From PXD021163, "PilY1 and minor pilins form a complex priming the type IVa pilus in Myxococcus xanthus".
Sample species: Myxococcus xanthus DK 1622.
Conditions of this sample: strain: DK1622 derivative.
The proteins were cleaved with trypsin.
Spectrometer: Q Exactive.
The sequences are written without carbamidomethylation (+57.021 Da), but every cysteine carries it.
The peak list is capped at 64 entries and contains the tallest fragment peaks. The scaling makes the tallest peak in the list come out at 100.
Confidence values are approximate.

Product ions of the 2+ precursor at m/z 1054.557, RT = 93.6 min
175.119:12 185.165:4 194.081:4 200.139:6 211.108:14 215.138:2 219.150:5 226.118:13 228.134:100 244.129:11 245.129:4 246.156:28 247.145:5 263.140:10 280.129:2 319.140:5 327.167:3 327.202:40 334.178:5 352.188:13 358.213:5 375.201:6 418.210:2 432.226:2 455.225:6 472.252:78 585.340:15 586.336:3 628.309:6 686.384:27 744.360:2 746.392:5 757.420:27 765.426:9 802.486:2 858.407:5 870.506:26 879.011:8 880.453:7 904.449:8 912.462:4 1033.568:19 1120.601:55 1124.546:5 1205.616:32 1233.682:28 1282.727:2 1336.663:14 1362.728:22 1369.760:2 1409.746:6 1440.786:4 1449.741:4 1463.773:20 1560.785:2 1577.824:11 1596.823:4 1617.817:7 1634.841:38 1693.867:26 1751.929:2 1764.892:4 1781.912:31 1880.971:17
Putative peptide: VQVFGNTEISYLATLPEAR 0.99
Mods: none
Elemental formula: C95H150N24O30
Theoretical neutral mass: 2107.0950 Da
Share of listed intensity explained: 75%
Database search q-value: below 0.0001
Protein match: HPr kinase/phosphorylase (hprK, Q1CY36)
Position in protein: 56-74
Taxon: Myxococcus xanthus
Observed mass: 2107.099 Da
Order taken from the database: V1-Q2
Fragment ions: 175.12 is y1 | 200.14 is a2 | 211.11 is b2-17 | 215.14 is TL internal | 219.15 is VF-28 internal | 228.13 is b2 | 246.16 is y2 | 247.15 is VF internal | 319.14 is FGN internal | 327.20 is b3 | 375.20 is y3 | 418.21 is VFGN internal | 432.23 is QVFG internal | 455.23 is y4-17 | 472.25 is y4 | 585.34 is y5 | 628.31 is b6-17 | 686.38 is y6 | 757.42 is y7 | 858.41 is b8-17 | 870.51 is y8 | 1033.57 is y9 | 1120.60 is y10 | 1233.68 is y11 | 1362.73 is y12 | 1463.77 is y13 | 1560.79 is y14-17 | 1577.82 is y14 | 1617.82 is y15-17 | 1634.84 is y15 | 1764.89 is y16-17 | 1781.91 is y16 | 1880.97 is y17